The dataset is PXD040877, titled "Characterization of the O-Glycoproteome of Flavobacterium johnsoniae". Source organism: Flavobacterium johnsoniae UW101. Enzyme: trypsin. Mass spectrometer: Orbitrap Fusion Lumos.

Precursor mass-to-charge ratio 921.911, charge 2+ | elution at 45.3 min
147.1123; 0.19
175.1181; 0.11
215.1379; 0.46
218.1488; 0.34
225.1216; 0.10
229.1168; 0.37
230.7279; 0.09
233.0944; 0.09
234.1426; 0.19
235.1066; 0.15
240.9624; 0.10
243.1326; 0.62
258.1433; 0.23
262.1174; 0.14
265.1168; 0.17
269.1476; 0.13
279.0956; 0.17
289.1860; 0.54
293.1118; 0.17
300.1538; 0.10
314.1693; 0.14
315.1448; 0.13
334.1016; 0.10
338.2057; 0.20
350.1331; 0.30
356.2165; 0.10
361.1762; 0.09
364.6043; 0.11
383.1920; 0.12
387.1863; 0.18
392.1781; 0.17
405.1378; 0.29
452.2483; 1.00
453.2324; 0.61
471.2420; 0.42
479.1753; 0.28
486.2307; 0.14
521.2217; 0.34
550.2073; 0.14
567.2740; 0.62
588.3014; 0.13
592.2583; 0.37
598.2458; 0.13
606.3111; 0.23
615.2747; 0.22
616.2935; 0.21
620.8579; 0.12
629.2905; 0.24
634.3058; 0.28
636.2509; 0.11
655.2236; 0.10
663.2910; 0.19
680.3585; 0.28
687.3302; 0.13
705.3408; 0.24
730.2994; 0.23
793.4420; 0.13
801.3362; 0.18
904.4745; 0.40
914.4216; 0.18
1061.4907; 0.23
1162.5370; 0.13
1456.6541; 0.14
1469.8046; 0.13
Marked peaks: 147.1123 -> y1 +K; 234.1426 -> y2 +S; 615.2747 -> y4 +W(+31.99)Y; 730.2994 -> y5 +D; 801.3362 -> y6 +A; 914.4216 -> y7 +L; 1061.4907 -> y8 +F; 1162.5370 -> y9 +T; 258.1433 -> b3 +SGI; 387.1863 -> b4 +E; 598.2458 -> y4-NH3
First choice: SGIEYMTFLADW(+31.99)YSK - 90%
Modifications: dioxidation on W12
Chemical formula: C85H119N17O27S
Monoisotopic mass: 1841.8182 Da
Bonds covered: 10 of 14
Taxon: Flavobacterium johnsoniae